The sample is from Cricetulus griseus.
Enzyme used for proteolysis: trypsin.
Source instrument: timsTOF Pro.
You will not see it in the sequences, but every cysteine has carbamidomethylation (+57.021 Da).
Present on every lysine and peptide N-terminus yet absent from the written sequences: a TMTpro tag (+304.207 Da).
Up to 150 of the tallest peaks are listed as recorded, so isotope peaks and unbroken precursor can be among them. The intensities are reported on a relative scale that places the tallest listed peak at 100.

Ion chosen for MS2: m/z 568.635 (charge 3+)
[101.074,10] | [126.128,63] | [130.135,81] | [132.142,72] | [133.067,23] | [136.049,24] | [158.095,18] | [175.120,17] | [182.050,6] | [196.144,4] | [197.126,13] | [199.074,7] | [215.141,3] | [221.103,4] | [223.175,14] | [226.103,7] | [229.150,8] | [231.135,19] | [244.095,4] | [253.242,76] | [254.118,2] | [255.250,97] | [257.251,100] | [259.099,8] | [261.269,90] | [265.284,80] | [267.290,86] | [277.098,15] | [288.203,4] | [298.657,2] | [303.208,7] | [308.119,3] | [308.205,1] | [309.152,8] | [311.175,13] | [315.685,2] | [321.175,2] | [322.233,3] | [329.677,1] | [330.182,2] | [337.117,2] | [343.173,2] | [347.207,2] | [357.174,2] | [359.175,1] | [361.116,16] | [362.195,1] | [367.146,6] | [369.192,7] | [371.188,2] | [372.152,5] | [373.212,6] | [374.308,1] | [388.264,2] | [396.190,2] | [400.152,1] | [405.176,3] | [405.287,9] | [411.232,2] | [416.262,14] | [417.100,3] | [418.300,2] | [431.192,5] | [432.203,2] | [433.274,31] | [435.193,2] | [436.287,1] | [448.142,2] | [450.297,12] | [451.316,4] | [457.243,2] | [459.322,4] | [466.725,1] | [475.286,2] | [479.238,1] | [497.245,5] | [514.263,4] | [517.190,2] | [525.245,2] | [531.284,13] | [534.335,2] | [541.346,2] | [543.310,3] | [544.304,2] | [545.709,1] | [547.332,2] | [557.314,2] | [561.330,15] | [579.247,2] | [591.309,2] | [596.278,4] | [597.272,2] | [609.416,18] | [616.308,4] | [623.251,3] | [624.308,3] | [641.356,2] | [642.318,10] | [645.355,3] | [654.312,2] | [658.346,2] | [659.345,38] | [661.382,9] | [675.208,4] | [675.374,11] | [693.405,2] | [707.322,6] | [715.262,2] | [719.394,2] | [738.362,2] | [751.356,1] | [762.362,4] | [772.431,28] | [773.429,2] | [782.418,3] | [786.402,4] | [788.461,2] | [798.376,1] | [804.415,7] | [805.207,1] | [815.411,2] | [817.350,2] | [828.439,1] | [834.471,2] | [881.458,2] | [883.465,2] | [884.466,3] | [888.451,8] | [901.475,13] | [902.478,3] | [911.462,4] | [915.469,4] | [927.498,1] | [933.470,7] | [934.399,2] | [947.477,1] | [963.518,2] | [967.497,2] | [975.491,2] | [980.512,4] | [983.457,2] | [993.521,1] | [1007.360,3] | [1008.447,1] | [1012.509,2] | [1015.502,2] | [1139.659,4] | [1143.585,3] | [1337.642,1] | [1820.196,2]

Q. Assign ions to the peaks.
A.
175.120: y1
288.203: y2
416.262: y3
531.284: y4
659.345: y5
330.182: y5^2+
772.431: y6
901.475: y7
1143.585: y9
433.274: b1
561.330: b2
675.374: b3
158.095: y1-17
514.263: y4-17
642.318: y5-17
321.175: y5-18^2+
883.465: y7-18
1012.509: y8-17
544.304: b2-17
658.346: b3-17
786.402: b4-17
126.128: reporter ion
130.135: reporter ion
132.142: reporter ion
773.429: y6 M+1
902.478: y7 M+1

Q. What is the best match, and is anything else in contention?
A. QQNQELQDQLR
Certainty: 0.99
Could also be: nothing close

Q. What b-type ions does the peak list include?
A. b1, b2 and b3.

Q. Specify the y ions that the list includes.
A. y1, y2, y3, y4, y5, y6, y7 and y9.